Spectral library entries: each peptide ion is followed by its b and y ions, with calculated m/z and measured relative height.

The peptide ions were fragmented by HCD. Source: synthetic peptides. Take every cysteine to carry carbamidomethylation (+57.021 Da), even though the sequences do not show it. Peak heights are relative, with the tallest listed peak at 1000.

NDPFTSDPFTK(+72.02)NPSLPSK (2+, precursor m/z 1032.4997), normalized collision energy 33
mass 147.113 | intensity 189 | id y1,
mass 230.077 | intensity 102 | id b2,
mass 234.145 | intensity 124 | id y2,
mass 327.130 | intensity 217 | id b3,
mass 331.198 | intensity 1000 | id y3,
mass 444.282 | intensity 60 | id y4,
mass 474.198 | intensity 51 | id b4,
mass 575.246 | intensity 71 | id b5,
mass 628.366 | intensity 510 | id y6,
mass 644.351 | intensity 61 | id y11^2,
mass 742.409 | intensity 167 | id y7,
mass 942.525 | intensity 64 | id y8,
mass 1043.573 | intensity 124 | id y9,
mass 1190.642 | intensity 41 | id y10,
mass 1287.694 | intensity 580 | id y11,
mass 1402.721 | intensity 129 | id y12,
mass 1489.753 | intensity 163 | id y13,
mass 1590.801 | intensity 83 | id y14

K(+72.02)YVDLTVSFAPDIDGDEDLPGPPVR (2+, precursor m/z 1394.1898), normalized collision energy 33
mass 175.119 | intensity 255 | id y1,
mass 364.187 | intensity 376 | id b2,
mass 371.240 | intensity 79 | id y3,
mass 463.255 | intensity 362 | id b3,
mass 468.293 | intensity 71 | id y4,
mass 578.282 | intensity 269 | id b4,
mass 622.367 | intensity 559 | id y6,
mass 691.366 | intensity 73 | id b5,
mass 735.451 | intensity 743 | id y7,
mass 850.478 | intensity 85 | id y8,
mass 979.521 | intensity 249 | id y9,
mass 1151.569 | intensity 709 | id y11,
mass 1266.596 | intensity 200 | id y12,
mass 1379.680 | intensity 174 | id y13,
mass 1591.760 | intensity 1000 | id y15,
mass 1662.797 | intensity 211 | id y16,
mass 1809.865 | intensity 115 | id y17,
mass 1896.897 | intensity 264 | id y18,
mass 1995.966 | intensity 99 | id y19

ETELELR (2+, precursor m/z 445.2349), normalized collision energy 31
mass 175.119 | intensity 518 | id y1,
mass 231.098 | intensity 112 | id b2,
mass 265.668 | intensity 47 | id y4^2,
mass 288.203 | intensity 877 | id y2,
mass 360.140 | intensity 29 | id b3,
mass 380.714 | intensity 26 | id y6^2,
mass 417.246 | intensity 1000 | id y3,
mass 473.224 | intensity 10 | id b4,
mass 530.330 | intensity 657 | id y4,
mass 602.267 | intensity 5 | id b5,
mass 659.372 | intensity 582 | id y5,
mass 760.420 | intensity 94 | id y6

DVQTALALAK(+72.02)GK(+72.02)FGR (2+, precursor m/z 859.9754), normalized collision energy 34
mass 175.119 | intensity 201 | id y1,
mass 215.103 | intensity 157 | id b2,
mass 232.140 | intensity 162 | id y2,
mass 343.161 | intensity 172 | id b3,
mass 379.209 | intensity 185 | id y3,
mass 444.209 | intensity 133 | id b4,
mass 515.246 | intensity 142 | id b5,
mass 579.325 | intensity 97 | id y4,
mass 628.330 | intensity 138 | id b6,
mass 636.346 | intensity 713 | id y5,
mass 699.367 | intensity 178 | id b7,
mass 812.451 | intensity 52 | id b8,
mass 836.462 | intensity 577 | id y6,
mass 883.488 | intensity 39 | id b9,
mass 907.500 | intensity 954 | id y7,
mass 1020.584 | intensity 896 | id y8,
mass 1091.621 | intensity 1000 | id y9,
mass 1204.705 | intensity 909 | id y10,
mass 1275.742 | intensity 344 | id y11,
mass 1376.790 | intensity 321 | id y12,
mass 1487.810 | intensity 29 | id b13,
mass 1504.848 | intensity 30 | id y13

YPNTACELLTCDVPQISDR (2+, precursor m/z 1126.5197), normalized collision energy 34
mass 175.119 | intensity 474 | id y1,
mass 261.123 | intensity 120 | id b2,
mass 375.166 | intensity 106 | id b3,
mass 377.178 | intensity 269 | id y3,
mass 476.214 | intensity 118 | id b4,
mass 490.262 | intensity 93 | id y4,
mass 547.251 | intensity 102 | id b5,
mass 618.321 | intensity 51 | id y5,
mass 715.373 | intensity 1000 | id y6,
mass 814.442 | intensity 610 | id y7,
mass 836.324 | intensity 53 | id b7,
mass 929.469 | intensity 205 | id y8,
mass 949.408 | intensity 63 | id b8,
mass 1044.988 | intensity 38 | id y18^2,
mass 1062.492 | intensity 59 | id b9,
mass 1089.499 | intensity 266 | id y9,
mass 1190.547 | intensity 654 | id y10,
mass 1303.631 | intensity 510 | id y11,
mass 1416.715 | intensity 239 | id y12,
mass 1545.758 | intensity 158 | id y13,
mass 1705.788 | intensity 259 | id y14,
mass 1776.825 | intensity 90 | id y15,
mass 1877.873 | intensity 51 | id y16,
mass 1991.916 | intensity 64 | id y17

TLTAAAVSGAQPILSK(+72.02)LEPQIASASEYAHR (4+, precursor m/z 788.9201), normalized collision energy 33
mass 175.119 | intensity 132 | id y1,
mass 215.139 | intensity 220 | id b2,
mass 273.643 | intensity 8 | id y4^2,
mass 312.178 | intensity 77 | id y2,
mass 316.187 | intensity 69 | id b3,
mass 331.158 | intensity 21 | id y9^3,
mass 381.680 | intensity 12 | id y6^2,
mass 387.224 | intensity 30 | id b4,
mass 417.199 | intensity 7 | id y7^2,
mass 458.261 | intensity 59 | id b5,
mass 460.715 | intensity 25 | id y8^2,
mass 496.233 | intensity 13 | id y9^2,
mass 529.298 | intensity 150 | id b6,
mass 546.278 | intensity 99 | id y4,
mass 552.775 | intensity 16 | id y10^2,
mass 616.805 | intensity 15 | id y11^2,
mass 620.315 | intensity 11 | id y16^3,
mass 628.366 | intensity 127 | id b7,
mass 665.331 | intensity 514 | id y12^2,
mass 675.321 | intensity 52 | id y5,
mass 715.398 | intensity 41 | id b8,
mass 728.055 | intensity 22 | id y19^3,
mass 729.852 | intensity 59 | id y13^2,
mass 762.353 | intensity 187 | id y6,
mass 772.420 | intensity 46 | id b9,
mass 786.394 | intensity 75 | id y14^2,
mass 833.390 | intensity 128 | id y7,
mass 843.457 | intensity 71 | id b10,
mass 886.452 | intensity 60 | id y15^2,
mass 920.422 | intensity 433 | id y8,
mass 929.968 | intensity 167 | id y16^2,
mass 971.516 | intensity 95 | id b11,
mass 986.510 | intensity 120 | id y17^2,
mass 991.459 | intensity 621 | id y9,
mass 1043.052 | intensity 14 | id y18^2,
mass 1068.568 | intensity 9 | id b12,
mass 1091.579 | intensity 248 | id y19^2,
mass 1104.543 | intensity 274 | id y10,
mass 1181.652 | intensity 19 | id b13,
mass 1232.602 | intensity 56 | id y11,
mass 1263.153 | intensity 22 | id y23^2,
mass 1329.655 | intensity 1000 | id y12,
mass 1458.697 | intensity 221 | id y13,
mass 1571.781 | intensity 125 | id y14,
mass 1771.897 | intensity 25 | id y15,
mass 1858.929 | intensity 28 | id y16

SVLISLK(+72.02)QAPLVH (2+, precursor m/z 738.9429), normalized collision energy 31
mass 156.077 | intensity 608 | id y1,
mass 187.108 | intensity 1000 | id b2,
mass 255.145 | intensity 159 | id y2,
mass 300.192 | intensity 985 | id b3,
mass 368.229 | intensity 23 | id y3,
mass 413.276 | intensity 96 | id b4,
mass 465.282 | intensity 490 | id y4,
mass 471.287 | intensity 10 | id b8^2,
mass 536.319 | intensity 170 | id y5,
mass 589.351 | intensity 3 | id y10^2,
mass 613.392 | intensity 23 | id b6,
mass 664.378 | intensity 17 | id y6,
mass 864.494 | intensity 139 | id y7,
mass 1012.604 | intensity 10 | id b9,
mass 1064.610 | intensity 60 | id y9,
mass 1177.694 | intensity 7 | id y10

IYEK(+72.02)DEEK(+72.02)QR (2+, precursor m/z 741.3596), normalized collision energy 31
mass 175.119 | intensity 623 | id y1,
mass 277.155 | intensity 893 | id b2,
mass 303.178 | intensity 366 | id y2,
mass 361.174 | intensity 7 | id b5^2,
mass 406.197 | intensity 166 | id b3,
mass 503.294 | intensity 476 | id y3,
mass 538.765 | intensity 96 | id y7^2,
mass 606.313 | intensity 55 | id b4,
mass 632.336 | intensity 299 | id y4,
mass 654.304 | intensity 3 | id b9^2,
mass 684.818 | intensity 39 | id y9^2,
mass 721.340 | intensity 33 | id b5,
mass 761.379 | intensity 413 | id y5,
mass 850.383 | intensity 9 | id b6,
mass 876.406 | intensity 1000 | id y6,
mass 979.425 | intensity 6 | id b7,
mass 1076.522 | intensity 472 | id y7,
mass 1205.564 | intensity 523 | id y8,
mass 1368.628 | intensity 52 | id y9

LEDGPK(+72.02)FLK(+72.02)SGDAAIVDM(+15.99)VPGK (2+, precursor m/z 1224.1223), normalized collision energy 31
mass 147.113 | intensity 141 | id y1,
mass 204.134 | intensity 95 | id y2,
mass 243.134 | intensity 43 | id b2,
mass 301.187 | intensity 1000 | id y3,
mass 358.161 | intensity 46 | id b3,
mass 400.255 | intensity 77 | id y4,
mass 415.182 | intensity 20 | id b4,
mass 547.291 | intensity 191 | id y5,
mass 638.316 | intensity 11 | id y13^2,
mass 662.318 | intensity 248 | id y6,
mass 712.351 | intensity 160 | id b6,
mass 716.354 | intensity 46 | id b12^2,
mass 751.872 | intensity 31 | id b13^2,
mass 761.386 | intensity 156 | id y7,
mass 859.420 | intensity 155 | id b7,
mass 868.450 | intensity 6 | id y16^2,
mass 874.470 | intensity 87 | id y8,
mass 893.467 | intensity 77 | id b16^2,
mass 945.507 | intensity 114 | id y9,
mass 972.504 | intensity 114 | id b8,
mass 1016.544 | intensity 53 | id y10,
mass 1017.035 | intensity 13 | id y18^2,
mass 1045.546 | intensity 58 | id y19^2,
mass 1131.571 | intensity 29 | id y11,
mass 1188.593 | intensity 92 | id y12,
mass 1259.652 | intensity 20 | id b10,
mass 1275.625 | intensity 393 | id y13,
mass 1316.673 | intensity 6 | id b11,
mass 1431.700 | intensity 16 | id b12,
mass 1475.741 | intensity 187 | id y14,
mass 1573.774 | intensity 45 | id b14,
mass 1588.825 | intensity 105 | id y15,
mass 1735.894 | intensity 90 | id y16,
mass 1785.927 | intensity 8 | id b16,
mass 1900.954 | intensity 5 | id b17,
mass 1936.010 | intensity 5 | id y17

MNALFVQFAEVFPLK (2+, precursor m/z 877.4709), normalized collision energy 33
mass 147.113 | intensity 197 | id y1,
mass 246.091 | intensity 608 | id b2,
mass 260.197 | intensity 152 | id y2,
mass 317.128 | intensity 1000 | id b3,
mass 357.250 | intensity 535 | id y3,
mass 430.212 | intensity 90 | id b4,
mass 504.318 | intensity 384 | id y4,
mass 603.386 | intensity 538 | id y5,
mass 732.429 | intensity 114 | id y6,
mass 803.466 | intensity 104 | id y7,
mass 950.535 | intensity 200 | id y8,
mass 1078.593 | intensity 230 | id y9,
mass 1177.662 | intensity 239 | id y10,
mass 1324.730 | intensity 280 | id y11

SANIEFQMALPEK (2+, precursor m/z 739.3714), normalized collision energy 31
mass 147.113 | intensity 366 | id y1,
mass 159.076 | intensity 501 | id b2,
mass 273.119 | intensity 565 | id b3,
mass 373.208 | intensity 1000 | id y3,
mass 386.203 | intensity 208 | id b4,
mass 486.292 | intensity 188 | id y4,
mass 515.246 | intensity 87 | id b5,
mass 557.329 | intensity 77 | id y5,
mass 688.370 | intensity 143 | id y6,
mass 921.413 | intensity 56 | id b8,
mass 963.497 | intensity 99 | id y8,
mass 1092.539 | intensity 8 | id y9,
mass 1105.535 | intensity 47 | id b10,
mass 1202.587 | intensity 22 | id b11,
mass 1205.623 | intensity 31 | id y10

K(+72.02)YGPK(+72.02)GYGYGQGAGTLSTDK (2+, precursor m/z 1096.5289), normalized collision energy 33
mass 147.113 | intensity 208 | id y1,
mass 262.140 | intensity 398 | id y2,
mass 363.187 | intensity 302 | id y3,
mass 364.187 | intensity 332 | id b2,
mass 421.208 | intensity 844 | id b3,
mass 450.219 | intensity 735 | id y4,
mass 518.261 | intensity 484 | id b4,
mass 563.304 | intensity 476 | id y5,
mass 664.351 | intensity 231 | id y6,
mass 718.377 | intensity 90 | id b5,
mass 721.373 | intensity 566 | id y7,
mass 792.410 | intensity 296 | id y8,
mass 849.431 | intensity 700 | id y9,
mass 886.429 | intensity 254 | id y17^2,
mass 915.439 | intensity 79 | id b17^2,
mass 977.490 | intensity 135 | id y10,
mass 1034.511 | intensity 868 | id y11,
mass 1197.575 | intensity 293 | id y12,
mass 1254.596 | intensity 1000 | id y13,
mass 1400.648 | intensity 65 | id b12,
mass 1417.659 | intensity 283 | id y14,
mass 1474.681 | intensity 771 | id y15,
mass 1674.797 | intensity 101 | id y16,
mass 1771.850 | intensity 67 | id y17,
mass 1828.871 | intensity 294 | id y18,
mass 1829.870 | intensity 260 | id b17